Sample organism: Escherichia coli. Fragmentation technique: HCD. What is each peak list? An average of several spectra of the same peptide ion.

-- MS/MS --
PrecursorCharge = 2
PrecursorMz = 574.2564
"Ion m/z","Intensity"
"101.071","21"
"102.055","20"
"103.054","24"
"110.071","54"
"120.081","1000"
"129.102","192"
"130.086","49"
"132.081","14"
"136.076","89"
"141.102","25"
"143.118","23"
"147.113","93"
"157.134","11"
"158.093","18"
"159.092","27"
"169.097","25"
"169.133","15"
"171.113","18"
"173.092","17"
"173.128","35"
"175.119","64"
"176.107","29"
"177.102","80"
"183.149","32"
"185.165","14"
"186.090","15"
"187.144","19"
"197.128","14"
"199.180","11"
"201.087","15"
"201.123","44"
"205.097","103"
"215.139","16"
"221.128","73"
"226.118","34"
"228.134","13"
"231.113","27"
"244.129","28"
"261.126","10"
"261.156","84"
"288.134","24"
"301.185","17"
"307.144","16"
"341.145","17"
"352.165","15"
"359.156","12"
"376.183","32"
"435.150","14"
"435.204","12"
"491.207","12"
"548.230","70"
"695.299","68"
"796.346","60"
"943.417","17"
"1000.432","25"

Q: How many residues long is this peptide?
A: It contains 10 residues.

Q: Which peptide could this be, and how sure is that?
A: FGFTFGDDNK - 99%

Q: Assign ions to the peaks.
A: 147.11 y1, 261.16 y2, 376.18 y3, 491.21 y4, 548.23 y5, 695.30 y6, 796.35 y7, 943.42 y8, 1000.43 y9, 205.10 b2, 352.17 b3, 129.10 y1-H2O, 130.09 y1-NH3, 244.13 y2-NH3, 359.16 y3-NH3, 435.20 b4-H2O, 177.10 a2, 435.15 int(FGDD), 120.08 imm F